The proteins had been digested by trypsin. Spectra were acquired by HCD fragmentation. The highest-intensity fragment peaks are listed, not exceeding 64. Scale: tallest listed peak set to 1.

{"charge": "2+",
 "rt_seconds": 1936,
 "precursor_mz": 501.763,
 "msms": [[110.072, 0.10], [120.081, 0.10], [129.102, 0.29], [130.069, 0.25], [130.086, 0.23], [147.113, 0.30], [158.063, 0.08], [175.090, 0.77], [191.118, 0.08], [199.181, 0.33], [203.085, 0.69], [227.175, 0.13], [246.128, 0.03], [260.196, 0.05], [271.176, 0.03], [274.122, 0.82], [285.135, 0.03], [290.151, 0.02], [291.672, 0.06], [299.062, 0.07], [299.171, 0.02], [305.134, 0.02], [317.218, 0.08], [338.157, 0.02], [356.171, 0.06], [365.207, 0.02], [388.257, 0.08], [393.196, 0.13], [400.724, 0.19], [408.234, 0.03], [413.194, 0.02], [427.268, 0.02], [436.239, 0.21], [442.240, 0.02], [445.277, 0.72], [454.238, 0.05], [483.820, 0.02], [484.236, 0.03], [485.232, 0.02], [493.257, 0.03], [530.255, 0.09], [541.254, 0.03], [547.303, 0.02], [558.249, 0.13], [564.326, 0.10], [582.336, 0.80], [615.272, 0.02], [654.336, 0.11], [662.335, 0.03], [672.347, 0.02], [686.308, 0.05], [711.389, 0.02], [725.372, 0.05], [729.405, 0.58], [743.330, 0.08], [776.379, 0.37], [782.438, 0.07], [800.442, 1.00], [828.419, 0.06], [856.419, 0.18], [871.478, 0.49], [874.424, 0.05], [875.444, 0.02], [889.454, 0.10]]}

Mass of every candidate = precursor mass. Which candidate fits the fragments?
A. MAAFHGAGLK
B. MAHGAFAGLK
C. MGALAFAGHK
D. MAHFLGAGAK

A; MAAFHGAGLK. Matches among the b and y ions: 20 for A, 13 for B, 5 for C and 8 for D.

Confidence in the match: very high
Annotation:
| m/z | ion |
|---|---|
| 147.113 | y1 |
| 260.196 | y2 |
| 317.218 | y3 |
| 388.257 | y4 |
| 445.277 | y5 |
| 582.336 | y6 |
| 291.672 | y6++ |
| 729.405 | y7 |
| 365.207 | y7++ |
| 800.442 | y8 |
| 400.724 | y8++ |
| 871.478 | y9 |
| 436.239 | y9++ |
| 203.085 | b2 |
| 274.122 | b3 |
| 558.249 | b5 |
| 615.272 | b6 |
| 686.308 | b7 |
| 743.330 | b8 |
| 856.419 | b9 |
| 129.102 | y1-H2O |
| 130.086 | y1-NH3 |
| 175.090 | a2 |
| 246.128 | a3 |
| 530.255 | a5 |
| 828.419 | a9 |
| 285.135 | FH internal |
| 290.151 | AAF internal |
| 299.171 | GAGL internal |
| 356.171 | AFH internal |
| 413.194 | AFHG internal |
| 110.072 | immonium H |
| 120.081 | immonium F |